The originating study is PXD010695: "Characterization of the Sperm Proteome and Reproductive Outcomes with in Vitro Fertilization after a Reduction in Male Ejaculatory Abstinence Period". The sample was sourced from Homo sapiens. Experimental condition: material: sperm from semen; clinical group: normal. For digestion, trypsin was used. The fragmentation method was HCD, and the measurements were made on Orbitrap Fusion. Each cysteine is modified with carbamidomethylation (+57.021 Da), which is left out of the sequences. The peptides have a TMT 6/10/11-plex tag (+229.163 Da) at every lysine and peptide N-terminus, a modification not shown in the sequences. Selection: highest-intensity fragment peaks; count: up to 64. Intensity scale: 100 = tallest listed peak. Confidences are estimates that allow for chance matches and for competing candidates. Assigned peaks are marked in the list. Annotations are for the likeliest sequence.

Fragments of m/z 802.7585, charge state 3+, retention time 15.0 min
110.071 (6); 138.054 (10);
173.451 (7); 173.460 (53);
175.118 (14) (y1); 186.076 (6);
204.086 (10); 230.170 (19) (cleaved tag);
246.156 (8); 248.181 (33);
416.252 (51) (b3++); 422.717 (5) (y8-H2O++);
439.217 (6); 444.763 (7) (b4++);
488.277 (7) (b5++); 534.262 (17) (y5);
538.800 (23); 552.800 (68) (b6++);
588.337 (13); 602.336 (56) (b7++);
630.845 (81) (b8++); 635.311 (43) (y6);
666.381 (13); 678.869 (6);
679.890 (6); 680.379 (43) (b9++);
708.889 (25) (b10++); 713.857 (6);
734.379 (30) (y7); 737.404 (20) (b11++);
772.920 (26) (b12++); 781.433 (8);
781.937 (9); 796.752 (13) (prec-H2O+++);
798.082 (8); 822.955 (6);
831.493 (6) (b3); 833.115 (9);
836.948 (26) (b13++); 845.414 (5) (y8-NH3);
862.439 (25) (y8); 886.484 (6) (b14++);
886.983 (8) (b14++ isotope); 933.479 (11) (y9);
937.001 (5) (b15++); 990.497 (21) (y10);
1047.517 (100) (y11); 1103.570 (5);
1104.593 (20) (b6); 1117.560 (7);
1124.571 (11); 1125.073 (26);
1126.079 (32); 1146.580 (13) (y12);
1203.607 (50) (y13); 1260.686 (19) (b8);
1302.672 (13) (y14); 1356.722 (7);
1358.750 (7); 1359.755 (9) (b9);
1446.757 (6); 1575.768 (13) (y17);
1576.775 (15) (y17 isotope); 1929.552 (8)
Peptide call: KEDGSEVGVGGAQVTGSNTR - 0.99
Mods: only the fixed ones
Theoretical neutral mass: 2405.2552 Da
Precursor mass error: -0.6 ppm
Bond coverage: 14 of 19
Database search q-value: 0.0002
Measured neutral mass: 2405.254 Da
Residues whose order the peaks leave open: K1-D3, G16-T19